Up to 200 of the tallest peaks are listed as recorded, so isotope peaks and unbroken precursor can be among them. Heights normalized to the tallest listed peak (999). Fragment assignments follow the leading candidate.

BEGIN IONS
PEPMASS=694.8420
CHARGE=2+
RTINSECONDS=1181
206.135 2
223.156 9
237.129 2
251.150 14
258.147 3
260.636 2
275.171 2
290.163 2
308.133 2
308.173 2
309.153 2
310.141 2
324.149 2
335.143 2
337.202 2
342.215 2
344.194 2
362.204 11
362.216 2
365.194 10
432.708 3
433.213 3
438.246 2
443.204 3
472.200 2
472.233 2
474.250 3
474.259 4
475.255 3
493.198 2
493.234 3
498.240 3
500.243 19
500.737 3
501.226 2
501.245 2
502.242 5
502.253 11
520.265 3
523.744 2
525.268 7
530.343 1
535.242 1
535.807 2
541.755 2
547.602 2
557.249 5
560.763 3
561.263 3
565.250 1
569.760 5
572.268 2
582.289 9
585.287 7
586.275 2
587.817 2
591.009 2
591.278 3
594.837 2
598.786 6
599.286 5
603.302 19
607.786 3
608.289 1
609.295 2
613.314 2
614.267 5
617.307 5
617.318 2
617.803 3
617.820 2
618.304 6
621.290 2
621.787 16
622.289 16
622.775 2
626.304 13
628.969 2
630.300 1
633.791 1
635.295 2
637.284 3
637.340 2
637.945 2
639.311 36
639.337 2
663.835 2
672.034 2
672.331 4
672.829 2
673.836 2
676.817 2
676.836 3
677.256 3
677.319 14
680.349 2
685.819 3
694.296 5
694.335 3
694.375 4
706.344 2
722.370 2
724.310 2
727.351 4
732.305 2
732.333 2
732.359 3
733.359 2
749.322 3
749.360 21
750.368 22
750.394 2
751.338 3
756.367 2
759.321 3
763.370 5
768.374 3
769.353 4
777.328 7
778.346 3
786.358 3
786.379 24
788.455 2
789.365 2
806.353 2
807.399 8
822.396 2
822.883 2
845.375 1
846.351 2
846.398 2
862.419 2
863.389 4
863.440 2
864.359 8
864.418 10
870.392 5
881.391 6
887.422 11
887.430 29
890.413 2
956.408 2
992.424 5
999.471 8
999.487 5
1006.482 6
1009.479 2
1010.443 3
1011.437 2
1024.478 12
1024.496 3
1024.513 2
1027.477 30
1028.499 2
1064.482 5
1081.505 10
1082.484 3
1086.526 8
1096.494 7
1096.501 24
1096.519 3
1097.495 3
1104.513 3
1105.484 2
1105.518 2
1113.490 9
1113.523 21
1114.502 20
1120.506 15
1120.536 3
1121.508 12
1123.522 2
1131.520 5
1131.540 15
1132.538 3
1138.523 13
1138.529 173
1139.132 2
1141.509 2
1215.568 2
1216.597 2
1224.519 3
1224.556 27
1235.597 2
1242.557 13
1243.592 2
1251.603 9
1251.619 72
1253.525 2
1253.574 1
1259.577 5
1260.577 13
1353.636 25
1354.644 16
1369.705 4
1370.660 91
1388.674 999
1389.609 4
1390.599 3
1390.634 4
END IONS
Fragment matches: 275.171 -> y2 +QK; 362.204 -> y3 +S; 525.268 -> y4 +Y; 582.289 -> y5 +G; 639.311 -> y6 +G; 786.379 -> y7 +F; 887.422 -> y8 +T; 1024.478 -> y9 +H; 1081.505 -> y10 +G; 1138.529 -> y11 +G; 569.760 -> y11^2; 1251.619 -> y12 +I; 626.304 -> y12^2; 251.150 -> b2 +HI; 308.173 -> b3 +G; 365.194 -> b4 +G; 502.253 -> b5 +H; 603.302 -> b6 +T; 750.368 -> b7 +F; 807.399 -> b8 +G; 864.418 -> b9 +G; 432.708 -> b9^2; 1027.477 -> b10 +Y; 1114.502 -> b11 +S; 1242.557 -> b12 +Q; 621.787 -> b12^2; 258.147 -> y2-NH3; 344.194 -> y3-H2O; 621.290 -> y6-H2O; 768.374 -> y7-H2O; 769.353 -> y7-NH3; 870.392 -> y8-NH3; 1006.482 -> y9-H2O; 1064.482 -> y10-NH3; 1120.506 -> y11-H2O; 560.763 -> y11-H2O^2; 617.307 -> y12-H2O^2; 290.163 -> b3-H2O; 585.287 -> b6-H2O; 732.359 -> b7-H2O; 846.398 -> b9-H2O; 1009.479 -> b10-H2O; 1096.501 -> b11-H2O; 1224.556 -> b12-H2O; 223.156 -> a2; 474.259 -> a5; 722.370 -> a7; 999.487 -> a10; 1388.674 -> prec; 443.204 -> int(GHTF); 433.213 -> b9^2 M+1; 561.263 -> y11-H2O^2 M+1; 617.803 -> y12-H2O^2 M+1; 622.289 -> b12^2 M+1; 733.359 -> b7-H2O M+1; 1097.495 -> b11-H2O M+1; 1121.508 -> y11-H2O M+1
Call: HIGGHTFGGYSQK (0.99)
Mass error: +4.4 ppm
Bonds covered: 12 of 12
Order not shown by the fragments: none

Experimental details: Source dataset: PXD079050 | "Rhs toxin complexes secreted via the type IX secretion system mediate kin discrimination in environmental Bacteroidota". The material is from Chryseobacterium nematophagum. Sample details: material: culture supernatant (secreted proteins); time: overnight culture; extract: TCA precipitation. Proteins were proteolysed with trypsin. The experiment used timsTOF HT as its mass spectrometer.